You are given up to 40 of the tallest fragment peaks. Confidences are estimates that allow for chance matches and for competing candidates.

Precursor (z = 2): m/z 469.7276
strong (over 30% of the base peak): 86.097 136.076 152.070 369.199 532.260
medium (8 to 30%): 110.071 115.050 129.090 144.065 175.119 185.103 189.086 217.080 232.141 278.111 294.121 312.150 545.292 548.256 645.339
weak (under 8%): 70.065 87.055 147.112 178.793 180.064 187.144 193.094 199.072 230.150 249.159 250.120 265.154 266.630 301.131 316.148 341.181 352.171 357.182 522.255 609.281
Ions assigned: y(1) +K = 147.112 | y(4) +VEM(ox) = 522.255 | y(5) +S = 609.281 | b(2) +DT = 217.080 | y(2)-CH4SO = 230.150 | y(5)-CH4SO = 545.292 | b(2)-H2O = 199.072 | b(3)-H2O = 312.150 | a(2) = 189.086 | internal SVE = 316.148 | immonium L/I = 86.097
Interpretation: DTLSVEM(ox)K
Confidence: 0.95
Close rivals: nothing close
Calculated monoisotopic mass: 937.4426 Da
Protein match: Capsular polysaccharide biosynthesis protein Cps4E (cps4E, A0A0H2UNI5)
Position in protein: 162-169
Order not fixed by the main ion series: D1-T2, V5-M7

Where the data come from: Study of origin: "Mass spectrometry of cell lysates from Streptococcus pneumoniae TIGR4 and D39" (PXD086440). Species in the dataset: Streptococcus pneumoniae TIGR4 and Streptococcus pneumoniae D39. enzyme=trypsin. Instrument used: Q Exactive HF.